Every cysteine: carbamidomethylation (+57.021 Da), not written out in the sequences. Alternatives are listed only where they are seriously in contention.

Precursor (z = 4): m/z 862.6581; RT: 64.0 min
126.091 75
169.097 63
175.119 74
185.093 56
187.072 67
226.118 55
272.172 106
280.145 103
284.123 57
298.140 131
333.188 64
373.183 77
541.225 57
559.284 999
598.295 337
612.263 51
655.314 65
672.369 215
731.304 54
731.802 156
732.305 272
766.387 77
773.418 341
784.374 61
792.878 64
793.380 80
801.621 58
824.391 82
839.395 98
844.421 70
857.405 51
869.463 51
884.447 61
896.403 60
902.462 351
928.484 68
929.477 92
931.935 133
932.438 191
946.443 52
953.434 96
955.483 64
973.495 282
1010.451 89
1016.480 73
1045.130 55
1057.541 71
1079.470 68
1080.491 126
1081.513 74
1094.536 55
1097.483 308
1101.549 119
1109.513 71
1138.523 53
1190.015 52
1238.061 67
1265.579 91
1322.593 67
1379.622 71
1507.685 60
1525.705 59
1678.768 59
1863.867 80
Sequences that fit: {"RSEPQPEEGSPAGGQK[Carbamyl]GGAPAEGEGAAETLPEASR": "55%", "other": "45%"}
Fragment assignments: 175.119: y1+ +R | 333.188: y3+ +AS | 559.284: y5+ +PE | 280.145: y5++ | 672.369: y6+ +L | 773.418: y7+ +T | 902.462: y8+ +E | 973.495: y9+ +A | 1101.549: y11+ +GA | 792.878: y16++ | 784.374: y25+++ | 373.183: b3+ +RSE | 598.295: b5+ +PQ | 824.391: b7+ +PE | 953.434: b8+ +E | 1010.451: b9+ +G | 1097.483: b10+ +S | 1265.579: b12+ +PA | 1322.593: b13+ +G | 1379.622: b14+ +G | 1507.685: b15+ +Q | 1678.768: b16+ +K[Carbamyl] | 1863.867: b19+ +GGA | 932.438: b19++ | 1016.480: b21++ +PA | 1109.513: b23++ +EG | 1238.061: b26++ +EGA | 884.447: y8-H2O+ | 955.483: y9-H2O+ | 1079.470: b10-H2O+ | 169.097: int. PA | 185.093: int. SP | 187.072: int. EG | 226.118: int. PQ | 298.140: int. PAE | 541.225: int. PAEGEG | 793.380: y16++ isotope

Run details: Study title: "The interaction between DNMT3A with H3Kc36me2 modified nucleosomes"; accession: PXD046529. Taxon: Homo sapiens. Sample conditions: material: recombinant DNMT3A1 (1-427) in complex with H3Kc36me2 nucleosomes; treatment: EDC/sulfo-NHS cross-linking; extract: gel bands above DNMT3A1 1-427, tryptic digest. Protein digestion was performed with trypsin. Analysis was carried out on Orbitrap Fusion Lumos.